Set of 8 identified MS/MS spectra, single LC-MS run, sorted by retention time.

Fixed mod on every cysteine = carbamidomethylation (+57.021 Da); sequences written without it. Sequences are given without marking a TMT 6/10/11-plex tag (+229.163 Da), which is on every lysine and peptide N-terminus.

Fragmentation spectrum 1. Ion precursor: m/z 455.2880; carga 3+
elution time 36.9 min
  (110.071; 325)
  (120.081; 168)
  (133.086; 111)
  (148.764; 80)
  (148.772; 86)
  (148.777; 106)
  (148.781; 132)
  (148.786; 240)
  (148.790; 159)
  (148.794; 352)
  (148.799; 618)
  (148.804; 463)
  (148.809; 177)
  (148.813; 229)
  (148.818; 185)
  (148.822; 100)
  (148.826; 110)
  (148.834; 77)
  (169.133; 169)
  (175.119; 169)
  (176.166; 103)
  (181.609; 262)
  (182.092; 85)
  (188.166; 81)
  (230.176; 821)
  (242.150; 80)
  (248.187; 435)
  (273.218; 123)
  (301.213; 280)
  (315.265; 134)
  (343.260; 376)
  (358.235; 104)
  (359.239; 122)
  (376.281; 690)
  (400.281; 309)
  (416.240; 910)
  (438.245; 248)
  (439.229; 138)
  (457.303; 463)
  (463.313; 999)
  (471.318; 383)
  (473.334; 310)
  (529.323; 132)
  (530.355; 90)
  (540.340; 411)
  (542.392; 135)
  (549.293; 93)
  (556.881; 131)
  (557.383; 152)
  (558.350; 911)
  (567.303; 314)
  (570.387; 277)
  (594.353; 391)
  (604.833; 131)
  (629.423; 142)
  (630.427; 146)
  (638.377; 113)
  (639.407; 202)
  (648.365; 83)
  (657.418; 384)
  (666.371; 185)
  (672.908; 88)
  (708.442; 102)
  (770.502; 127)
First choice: AVASVLMSK - near certain
Calculated mass: 1362.8311 Da
Peaks accounted for: 463.313 [y2], 558.350 [b4], 376.281 [y1], 540.340 [b4-H2O], 594.353 [y3], 657.418 [b5], 471.318 [b3], 400.281 [b2], 301.213 [b1], 639.407 [b5-H2O], 629.423 [a5], 770.502 [b6], 273.218 [a1], 530.355 [a4]

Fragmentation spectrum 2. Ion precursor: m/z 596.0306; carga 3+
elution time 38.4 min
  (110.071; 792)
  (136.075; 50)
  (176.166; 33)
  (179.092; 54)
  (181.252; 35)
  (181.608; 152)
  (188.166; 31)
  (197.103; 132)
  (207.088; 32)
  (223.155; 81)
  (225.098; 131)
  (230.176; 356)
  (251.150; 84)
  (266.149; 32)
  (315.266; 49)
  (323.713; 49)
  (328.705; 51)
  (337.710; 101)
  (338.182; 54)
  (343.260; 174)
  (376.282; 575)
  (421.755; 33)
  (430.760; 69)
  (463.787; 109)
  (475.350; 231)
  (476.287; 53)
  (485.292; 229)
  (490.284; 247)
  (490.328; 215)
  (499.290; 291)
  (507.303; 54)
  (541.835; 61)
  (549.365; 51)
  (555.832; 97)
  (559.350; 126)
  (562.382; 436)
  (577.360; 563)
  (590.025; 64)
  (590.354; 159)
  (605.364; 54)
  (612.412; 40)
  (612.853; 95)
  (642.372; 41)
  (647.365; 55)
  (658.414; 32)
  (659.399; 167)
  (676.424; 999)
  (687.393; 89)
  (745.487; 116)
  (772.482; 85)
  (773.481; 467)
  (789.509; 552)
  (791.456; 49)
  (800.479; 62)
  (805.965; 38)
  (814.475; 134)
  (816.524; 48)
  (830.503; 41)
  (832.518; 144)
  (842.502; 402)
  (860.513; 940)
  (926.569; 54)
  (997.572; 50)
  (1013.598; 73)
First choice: IFSPVSHLNSVK - near certain
Calculated mass: 1785.0554 Da
Peaks accounted for: 676.424 [y4], 860.513 [b6], 110.071 [imm(H)], 376.282 [y1], 577.360 [b3], 789.509 [y5], 773.481 [b5], 562.382 [y3], 842.502 [b6-H2O], 499.290 [b7^2], 490.284 [b7-H2O^2], 475.350 [y2], 490.328 [b2], 343.260 [b1], 659.399 [y4-NH3], 590.354 [p-NH3^3], 832.518 [a6], 197.103 [internal SH-CO], 225.098 [internal SH], 559.350 [b3-H2O], 745.487 [a5], 463.787 [y6^2], 555.832 [b8^2], 612.853 [b9^2], 772.482 [y5-NH3], 251.150 [internal HL], 223.155 [internal HL-CO], 1013.598 [y7], 590.025 [p-H2O^3], 647.365 [b10-H2O^2], 507.303 [y7^2], 926.569 [y6], 338.182 [internal SHL], 605.364 [y9^2], 549.365 [a3], 997.572 [b7], 315.266 [a1], 658.414 [y4-H2O], 207.088 [internal SH-H2O]

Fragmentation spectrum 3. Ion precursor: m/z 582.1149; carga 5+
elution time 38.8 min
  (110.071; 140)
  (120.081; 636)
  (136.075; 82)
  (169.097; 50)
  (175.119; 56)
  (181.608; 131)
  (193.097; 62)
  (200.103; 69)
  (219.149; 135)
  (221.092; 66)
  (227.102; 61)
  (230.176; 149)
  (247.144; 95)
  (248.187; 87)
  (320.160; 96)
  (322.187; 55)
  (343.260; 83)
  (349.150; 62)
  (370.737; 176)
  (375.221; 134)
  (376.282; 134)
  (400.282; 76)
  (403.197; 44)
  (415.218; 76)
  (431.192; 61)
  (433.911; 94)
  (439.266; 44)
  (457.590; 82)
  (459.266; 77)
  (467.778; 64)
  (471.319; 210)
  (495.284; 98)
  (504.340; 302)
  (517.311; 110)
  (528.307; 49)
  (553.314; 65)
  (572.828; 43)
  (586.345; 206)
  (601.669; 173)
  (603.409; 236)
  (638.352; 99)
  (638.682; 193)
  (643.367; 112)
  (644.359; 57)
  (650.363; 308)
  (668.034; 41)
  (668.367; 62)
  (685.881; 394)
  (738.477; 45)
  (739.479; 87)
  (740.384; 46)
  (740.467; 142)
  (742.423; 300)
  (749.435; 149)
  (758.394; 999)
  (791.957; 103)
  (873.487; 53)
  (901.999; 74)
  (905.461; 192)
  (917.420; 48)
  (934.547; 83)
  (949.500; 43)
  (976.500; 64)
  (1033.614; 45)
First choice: LGADGDFAQGYVIAHEVGHHVQK - near certain
Calculated mass: 2905.5241 Da
Peaks accounted for: 758.394 [b6], 120.081 [imm(F)], 685.881 [y10^2], 650.363 [y9^2], 504.340 [y2], 742.423 [y11^2], 603.409 [y3], 471.319 [b3], 586.345 [b4], 905.461 [b7], 370.737 [y4^2], 601.669 [y14^3], 740.467 [y4], 110.071 [imm(H)], 376.282 [y1], 643.367 [b5], 517.311 [y7^2], 791.957 [y12^2], 495.284 [y11^3], 320.160 [internal GYV], 433.911 [y9^3], 934.547 [y6], 343.260 [b1], 457.590 [y10^3], 136.075 [imm(Y)], 459.266 [y6-NH3^2], 400.282 [b2], 901.999 [y14^2], 200.103 [internal AQ], 221.092 [internal GY], 467.778 [y6^2], 976.500 [b8], 193.097 [internal GY-CO], 349.150 [internal QGY], 668.367 [y16^3 M+1], 644.359 [y15^3], 322.187 [internal IAH], 873.487 [y13^2], 528.307 [y12^3], 740.384 [b6-H2O], 1033.614 [y7], 439.266 [y5^2], 572.828 [y8-H2O^2], 668.034 [y16^3]

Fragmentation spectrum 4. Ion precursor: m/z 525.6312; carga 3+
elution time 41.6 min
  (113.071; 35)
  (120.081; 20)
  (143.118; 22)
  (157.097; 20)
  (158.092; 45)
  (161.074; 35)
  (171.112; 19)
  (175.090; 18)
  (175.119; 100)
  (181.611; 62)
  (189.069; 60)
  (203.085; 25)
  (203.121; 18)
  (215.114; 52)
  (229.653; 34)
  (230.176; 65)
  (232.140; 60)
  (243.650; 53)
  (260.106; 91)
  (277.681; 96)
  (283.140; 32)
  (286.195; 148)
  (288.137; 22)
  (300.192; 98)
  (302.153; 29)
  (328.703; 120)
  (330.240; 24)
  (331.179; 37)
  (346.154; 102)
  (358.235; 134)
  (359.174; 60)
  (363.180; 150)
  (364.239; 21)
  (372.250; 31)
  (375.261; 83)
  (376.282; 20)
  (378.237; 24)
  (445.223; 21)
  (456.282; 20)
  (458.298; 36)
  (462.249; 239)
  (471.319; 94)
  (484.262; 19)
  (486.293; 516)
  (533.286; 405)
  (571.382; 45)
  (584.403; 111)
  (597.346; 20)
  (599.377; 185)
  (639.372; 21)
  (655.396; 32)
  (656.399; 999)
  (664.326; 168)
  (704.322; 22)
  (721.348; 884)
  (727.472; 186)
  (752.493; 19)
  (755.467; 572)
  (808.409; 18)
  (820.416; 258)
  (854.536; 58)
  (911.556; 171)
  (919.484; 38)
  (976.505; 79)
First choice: QQIGVVGMAVMGR - near certain
Calculated mass: 1573.8635 Da
Peaks accounted for: 656.399 [b4], 721.348 [y7], 755.467 [b5], 533.286 [y5], 820.416 [y8], 462.249 [y4], 911.556 [b7], 664.326 [y6], 363.180 [y3], 346.154 [y3-NH3], 175.119 [y1], 260.106 [internal GMA], 976.505 [y10], 189.069 [internal GM], 359.174 [internal VGMA], 232.140 [y2], 854.536 [b6], 215.114 [y2-NH3], 571.382 [a3], 158.092 [y1-NH3], 919.484 [y9], 161.074 [internal GM-CO], 302.153 [internal MAV], 203.085 [internal MA], 288.137 [internal VGM], 143.118 [internal IG-CO], 704.322 [y7-NH3], 445.223 [y4-NH3], 639.372 [b4-NH3], 157.097 [internal GV], 171.112 [internal IG], 175.090 [internal MA-CO]

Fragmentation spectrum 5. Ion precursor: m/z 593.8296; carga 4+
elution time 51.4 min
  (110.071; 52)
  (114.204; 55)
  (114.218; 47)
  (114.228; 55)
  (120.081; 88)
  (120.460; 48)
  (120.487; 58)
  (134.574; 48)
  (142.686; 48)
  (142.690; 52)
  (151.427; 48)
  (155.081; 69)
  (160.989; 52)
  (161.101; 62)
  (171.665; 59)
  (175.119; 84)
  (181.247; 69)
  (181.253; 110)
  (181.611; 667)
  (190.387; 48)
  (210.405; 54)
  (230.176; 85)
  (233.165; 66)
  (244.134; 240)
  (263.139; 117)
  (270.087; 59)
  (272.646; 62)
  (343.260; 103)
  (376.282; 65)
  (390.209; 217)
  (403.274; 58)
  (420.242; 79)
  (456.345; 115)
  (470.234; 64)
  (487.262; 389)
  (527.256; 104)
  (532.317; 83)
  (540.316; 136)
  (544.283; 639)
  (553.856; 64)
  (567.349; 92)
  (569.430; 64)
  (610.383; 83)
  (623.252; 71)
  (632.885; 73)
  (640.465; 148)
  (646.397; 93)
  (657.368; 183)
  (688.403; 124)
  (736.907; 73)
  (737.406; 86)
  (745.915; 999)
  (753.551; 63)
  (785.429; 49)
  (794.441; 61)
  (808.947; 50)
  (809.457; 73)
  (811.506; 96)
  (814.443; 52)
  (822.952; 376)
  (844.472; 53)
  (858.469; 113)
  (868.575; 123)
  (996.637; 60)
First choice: IIIAIDAGHGGQDPGAIGPGGTR - near certain
Calculated mass: 2371.2811 Da
Peaks accounted for: 745.915 [b13^2], 544.283 [y6], 487.262 [y5], 822.952 [b15^2], 244.134 [y5^2], 390.209 [y4], 657.368 [y7], 640.465 [b4], 688.403 [b12^2], 868.575 [b6], 456.345 [b2], 858.469 [b16^2], 527.256 [y6-NH3], 343.260 [b1], 567.349 [b9^2], 737.406 [b13-NH3^2], 175.119 [y1], 736.907 [b13-H2O^2], 155.081 [internal PG], 569.430 [b3], 470.234 [y5-NH3], 753.551 [b5], 272.646 [y6^2], 794.441 [b14^2], 996.637 [b8], 814.443 [b15-NH3^2], 110.071 [imm(H)], 785.429 [y9]

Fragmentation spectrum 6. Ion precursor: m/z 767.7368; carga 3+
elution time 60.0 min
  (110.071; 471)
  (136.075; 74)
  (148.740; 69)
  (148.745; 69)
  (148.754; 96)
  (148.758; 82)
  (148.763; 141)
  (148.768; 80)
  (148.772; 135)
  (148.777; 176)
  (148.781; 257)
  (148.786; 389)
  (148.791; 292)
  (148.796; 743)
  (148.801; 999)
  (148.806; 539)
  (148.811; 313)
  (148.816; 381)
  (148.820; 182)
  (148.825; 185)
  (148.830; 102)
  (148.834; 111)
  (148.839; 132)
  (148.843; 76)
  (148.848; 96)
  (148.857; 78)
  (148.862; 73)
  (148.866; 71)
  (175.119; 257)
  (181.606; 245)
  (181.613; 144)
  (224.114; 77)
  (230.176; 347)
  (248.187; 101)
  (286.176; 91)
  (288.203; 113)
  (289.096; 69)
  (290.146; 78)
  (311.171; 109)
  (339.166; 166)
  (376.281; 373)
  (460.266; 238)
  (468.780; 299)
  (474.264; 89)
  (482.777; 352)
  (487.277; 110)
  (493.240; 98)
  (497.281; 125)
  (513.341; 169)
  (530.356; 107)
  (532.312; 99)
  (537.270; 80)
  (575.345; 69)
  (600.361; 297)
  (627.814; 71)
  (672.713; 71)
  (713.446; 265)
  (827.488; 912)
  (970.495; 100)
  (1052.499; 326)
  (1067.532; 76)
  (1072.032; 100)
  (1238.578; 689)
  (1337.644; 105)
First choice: EQLLNHVWGTNVYVEDR - near certain
Calculated mass: 2300.1752 Da
Peaks accounted for: 827.488 [b5], 1238.578 [y10], 110.071 [imm(H)], 482.777 [b6^2], 1052.499 [y9], 600.361 [b3], 713.446 [b4], 175.119 [y1], 487.277 [b2], 1337.644 [y11], 532.312 [b7^2], 474.264 [b6-NH3^2], 290.146 [y2], 136.075 [imm(Y)]

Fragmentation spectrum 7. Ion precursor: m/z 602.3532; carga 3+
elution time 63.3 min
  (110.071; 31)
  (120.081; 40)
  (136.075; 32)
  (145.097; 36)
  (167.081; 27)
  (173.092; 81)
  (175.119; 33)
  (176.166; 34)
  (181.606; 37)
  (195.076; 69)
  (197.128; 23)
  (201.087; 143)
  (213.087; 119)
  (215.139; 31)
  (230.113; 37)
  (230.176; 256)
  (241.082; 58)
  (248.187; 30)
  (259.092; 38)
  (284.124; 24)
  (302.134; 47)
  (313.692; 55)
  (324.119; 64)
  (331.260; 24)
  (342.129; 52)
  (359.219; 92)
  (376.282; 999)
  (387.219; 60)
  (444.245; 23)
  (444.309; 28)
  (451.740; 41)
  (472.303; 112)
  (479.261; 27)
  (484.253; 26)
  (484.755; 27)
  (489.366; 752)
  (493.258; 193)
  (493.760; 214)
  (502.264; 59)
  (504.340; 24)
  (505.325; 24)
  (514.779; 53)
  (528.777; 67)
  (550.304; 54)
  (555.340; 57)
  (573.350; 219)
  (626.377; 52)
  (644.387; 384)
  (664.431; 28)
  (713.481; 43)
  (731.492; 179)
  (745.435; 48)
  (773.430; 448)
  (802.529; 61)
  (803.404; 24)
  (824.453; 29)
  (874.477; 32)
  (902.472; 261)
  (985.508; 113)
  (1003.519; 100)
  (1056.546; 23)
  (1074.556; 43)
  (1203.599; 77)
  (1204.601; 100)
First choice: EITAEETAELLK - near certain
Calculated mass: 1804.0235 Da
Peaks accounted for: 376.282 [y1], 489.366 [y2], 773.430 [b5], 644.387 [b4], 902.472 [b6], 573.350 [b3], 731.492 [y4], 201.087 [internal AE], 985.508 [b7-H2O], 472.303 [b2], 1204.601 [b9 M+1], 1003.519 [b7], 359.219 [b1], 173.092 [internal TA], 1203.599 [b9], 802.529 [y5], 241.082 [internal EE-H2O], 555.340 [b3-H2O], 626.377 [b4-H2O], 745.435 [a5], 302.134 [internal TAE], 1074.556 [b8], 713.481 [y4-H2O], 259.092 [internal EE], 145.097 [internal TA-CO], 874.477 [a6], 215.139 [internal IT], 444.309 [a2], 284.124 [internal TAE-H2O], 1056.546 [b8-H2O], 197.128 [internal IT-H2O]

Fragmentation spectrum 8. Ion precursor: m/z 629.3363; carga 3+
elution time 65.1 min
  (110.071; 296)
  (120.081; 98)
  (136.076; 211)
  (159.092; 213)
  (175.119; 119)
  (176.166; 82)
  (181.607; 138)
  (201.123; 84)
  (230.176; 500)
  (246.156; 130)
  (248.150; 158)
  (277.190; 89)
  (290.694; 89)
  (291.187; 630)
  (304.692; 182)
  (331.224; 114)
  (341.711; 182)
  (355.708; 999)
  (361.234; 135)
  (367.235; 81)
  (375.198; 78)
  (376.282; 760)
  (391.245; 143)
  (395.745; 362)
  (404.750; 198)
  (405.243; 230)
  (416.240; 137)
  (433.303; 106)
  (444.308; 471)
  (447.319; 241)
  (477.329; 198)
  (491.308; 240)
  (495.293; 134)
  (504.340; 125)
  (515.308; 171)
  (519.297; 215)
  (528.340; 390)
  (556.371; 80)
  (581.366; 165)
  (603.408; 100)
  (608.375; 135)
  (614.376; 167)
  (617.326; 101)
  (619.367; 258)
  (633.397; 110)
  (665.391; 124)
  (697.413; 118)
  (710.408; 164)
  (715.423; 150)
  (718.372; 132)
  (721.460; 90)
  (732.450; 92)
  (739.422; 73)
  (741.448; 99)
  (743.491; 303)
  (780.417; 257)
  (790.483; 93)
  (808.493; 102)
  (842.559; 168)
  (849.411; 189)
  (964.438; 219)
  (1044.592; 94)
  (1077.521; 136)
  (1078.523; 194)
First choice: TIHEVLDMTIEEAR - near certain
Calculated mass: 1884.9818 Da
Peaks accounted for: 355.708 [b4^2], 291.187 [b3^2], 444.308 [b2], 110.071 [imm(H)], 405.243 [b5^2], 964.438 [y8], 519.297 [b7^2], 849.411 [y7], 581.366 [b3], 710.408 [b4], 1077.521 [y9], 718.372 [y6], 246.156 [y2], 175.119 [y1], 331.224 [b1], 617.326 [y5], 375.198 [y3]
Probable second peptide in the scan: VTTVLVPSQLQDK, 3+, precursor 629.39. Ions: 619.367 [y3], 732.450 [y4], 743.491 [b5], 842.559 [b6], 1044.592 [y7]

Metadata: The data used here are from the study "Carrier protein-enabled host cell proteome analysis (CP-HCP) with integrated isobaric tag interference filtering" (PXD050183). The sample was obtained from Escherichia coli. DH5-alpha E. coli grown in LB, lysed, trypsin-digested, TMT-labelled and multiplexed with varying carrier proteome and BSA; analysed on Orbitrap Fusion by data-dependent MS2 or SPS-MS3 with real-time search. The peptides come from proteins digested with trypsin. Mass spectrometer Orbitrap Fusion, fragmentation HCD.